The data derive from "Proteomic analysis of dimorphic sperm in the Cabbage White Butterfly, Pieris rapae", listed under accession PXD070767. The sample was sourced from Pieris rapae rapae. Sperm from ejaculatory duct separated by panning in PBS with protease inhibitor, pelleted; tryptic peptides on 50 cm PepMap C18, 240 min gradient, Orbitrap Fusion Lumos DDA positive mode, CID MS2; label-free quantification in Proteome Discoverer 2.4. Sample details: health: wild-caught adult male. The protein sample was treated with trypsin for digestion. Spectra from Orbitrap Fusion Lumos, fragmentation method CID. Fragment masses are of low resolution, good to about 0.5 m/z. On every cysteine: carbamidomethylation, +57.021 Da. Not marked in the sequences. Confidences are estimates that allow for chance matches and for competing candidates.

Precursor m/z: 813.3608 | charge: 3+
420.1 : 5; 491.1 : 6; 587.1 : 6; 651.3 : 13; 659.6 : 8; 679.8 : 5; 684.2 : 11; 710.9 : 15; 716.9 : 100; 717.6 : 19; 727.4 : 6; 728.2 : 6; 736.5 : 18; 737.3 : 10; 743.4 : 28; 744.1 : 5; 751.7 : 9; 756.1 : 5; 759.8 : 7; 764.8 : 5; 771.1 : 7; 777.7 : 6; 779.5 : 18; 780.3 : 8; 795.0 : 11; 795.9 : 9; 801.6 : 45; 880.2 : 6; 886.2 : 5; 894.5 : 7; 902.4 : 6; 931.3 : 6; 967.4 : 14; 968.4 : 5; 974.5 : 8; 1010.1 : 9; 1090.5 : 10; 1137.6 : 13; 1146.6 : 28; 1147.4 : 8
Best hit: HEGDFSQGSNLEGLSTQCACIK (prob. 0.99)
Mods: only the fixed ones | Molecular formula: C99H156N30O38S2 | Error: -1.3 ppm | Explained intensity: 41% | Bonds covered: 11 of 21 | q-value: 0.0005 | Precursor neutral mass: 2437.061 Da | Residues whose order the peaks leave open: H1-Q7, G8-L11, C20-I21
Assignments: 420.1 (y(3)) | 491.1 (y(4)) | 587.1 (b(11)(2+)) | 651.3 (y(5)) | 679.8 (b(13)(2+)) | 727.4 (b(14)-H2O(2+)) | 736.5 (b(14)(2+)) | 779.5 (y(6)) | 801.6 (b(7)) | 880.2 (y(7)) | 894.5 (b(17)(2+)) | 967.4 (y(8)) | 968.4 (y(8) isotope) | 974.5 (b(18)(2+)) | 1010.1 (b(19)(2+)) | 1137.6 (y(10)) | 1146.6 (b(21)(2+))